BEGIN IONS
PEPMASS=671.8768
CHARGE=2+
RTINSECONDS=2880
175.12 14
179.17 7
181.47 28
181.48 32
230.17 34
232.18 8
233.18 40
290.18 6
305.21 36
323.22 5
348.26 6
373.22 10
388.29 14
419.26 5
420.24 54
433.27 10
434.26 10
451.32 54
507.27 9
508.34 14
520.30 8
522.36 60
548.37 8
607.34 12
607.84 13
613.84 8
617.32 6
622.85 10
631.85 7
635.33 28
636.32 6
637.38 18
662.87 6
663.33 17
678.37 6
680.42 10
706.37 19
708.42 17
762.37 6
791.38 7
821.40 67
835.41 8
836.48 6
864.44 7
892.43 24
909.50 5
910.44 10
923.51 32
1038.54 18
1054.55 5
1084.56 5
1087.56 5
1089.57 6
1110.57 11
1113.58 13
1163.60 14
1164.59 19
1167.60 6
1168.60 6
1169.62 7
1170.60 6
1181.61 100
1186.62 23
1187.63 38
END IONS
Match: [TMTpro]-DSQADAK[TMTpro]
Posterior probability: 99%
Modifications: a TMTpro tag on the N-terminus and a TMTpro tag on K7 | Elemental formula: C44[13C]14H97N11[15N]4O20 | Calculated monoisotopic mass: 1341.7385 Da | Mass error: +0.4 ppm | Matched intensity: 42% | Bonds covered: 6 of 6 | Protein match: Potassium channel tetramerisation domain containing 12b (Kctd12b, Q8C7J6) | Location: 192-198 | Species: Mus musculus | Measured neutral mass: 1341.739 Da
Fragment annotation:
ion	m/z
tag ion	305.21
b1	420.24
y1	451.32
b2	507.27
y2	522.36
a3	607.34
b3-H2O	617.32
b3	635.33
y3	637.38
precursor-H2O²⁺	662.87
a4	678.37
b4	706.37
y4	708.42
b5	821.40
y5	836.48
a6	864.44
b6	892.43
y6	923.51

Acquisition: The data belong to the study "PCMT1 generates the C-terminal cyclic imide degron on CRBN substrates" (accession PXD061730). The study's record names Homo sapiens and Mus musculus. The sample: run type: fraction series; material: hippocampus; tmt channels: wild type and Crbn knockout mice (4 each); fraction: 7. The enzyme used for digestion was trypsin. Fragmentation: HCD; instrument: Orbitrap Eclipse.